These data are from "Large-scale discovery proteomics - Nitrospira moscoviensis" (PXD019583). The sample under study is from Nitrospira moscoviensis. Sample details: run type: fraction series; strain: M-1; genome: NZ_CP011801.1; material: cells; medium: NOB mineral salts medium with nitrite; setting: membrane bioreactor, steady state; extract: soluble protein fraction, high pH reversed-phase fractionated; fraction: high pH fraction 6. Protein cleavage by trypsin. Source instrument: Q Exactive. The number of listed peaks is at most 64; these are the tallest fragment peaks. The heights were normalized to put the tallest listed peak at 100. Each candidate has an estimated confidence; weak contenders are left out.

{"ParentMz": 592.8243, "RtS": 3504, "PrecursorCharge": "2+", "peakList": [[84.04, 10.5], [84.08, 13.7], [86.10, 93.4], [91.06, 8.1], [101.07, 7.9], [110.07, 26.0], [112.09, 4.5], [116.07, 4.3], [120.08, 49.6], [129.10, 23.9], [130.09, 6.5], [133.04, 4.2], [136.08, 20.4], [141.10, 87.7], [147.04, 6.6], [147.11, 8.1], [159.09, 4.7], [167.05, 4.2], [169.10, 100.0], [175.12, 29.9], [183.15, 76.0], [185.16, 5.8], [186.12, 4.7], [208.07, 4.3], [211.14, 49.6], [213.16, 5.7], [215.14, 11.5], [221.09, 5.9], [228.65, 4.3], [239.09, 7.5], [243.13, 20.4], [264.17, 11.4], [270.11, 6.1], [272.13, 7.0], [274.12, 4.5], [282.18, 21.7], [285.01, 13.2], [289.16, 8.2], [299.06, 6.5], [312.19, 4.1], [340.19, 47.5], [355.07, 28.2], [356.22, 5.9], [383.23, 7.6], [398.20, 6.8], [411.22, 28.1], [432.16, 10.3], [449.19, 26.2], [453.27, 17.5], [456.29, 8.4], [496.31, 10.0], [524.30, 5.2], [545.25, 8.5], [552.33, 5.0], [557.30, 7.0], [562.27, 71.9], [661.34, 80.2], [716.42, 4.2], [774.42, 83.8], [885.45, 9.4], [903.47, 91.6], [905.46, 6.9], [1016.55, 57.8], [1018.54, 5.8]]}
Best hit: APLELVLC(cam)NR
Chance of being right: 99%
Modifications: carbamidomethylation on C8 | Chemical formula: C51H89N15O15S | Monoisotopic mass: 1183.6383 Da | Mass error: -3.6 ppm | Backbone bonds with an ion: 9 of 9 | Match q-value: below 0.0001 | Taxon: Nitrospira moscoviensis | Precursor neutral mass: 1183.634 Da
Labelled peaks: y1 at 175.12 | y2 at 289.16 | y3 at 449.19 | y4 at 562.27 | y5 at 661.34 | y6 at 774.42 | y7 at 903.47 | y8 at 1016.55 | y9^2 at 557.30 | b2 at 169.10 | b3 at 282.18 | b4 at 411.22 | b5 at 524.30 | y2-NH3 at 272.13 | y3-NH3 at 432.16 | y4-NH3 at 545.25 | b3-H2O at 264.17 | a2 at 141.10 | a4 at 383.23 | a5 at 496.31 | internal PL-CO at 183.15 | internal LV-CO at 185.16 | internal PL at 211.14 | internal LV at 213.16 | internal LE-CO at 215.14 | internal LE at 243.13 | internal LC(cam) at 274.12 | internal PLE at 340.19 | internal LEL at 356.22 | internal PLEL at 453.27 | imm(E-H2O) at 84.04 | imm(L/I) at 86.10 | imm(R-NH3) at 112.09 | imm(C(cam)) at 133.04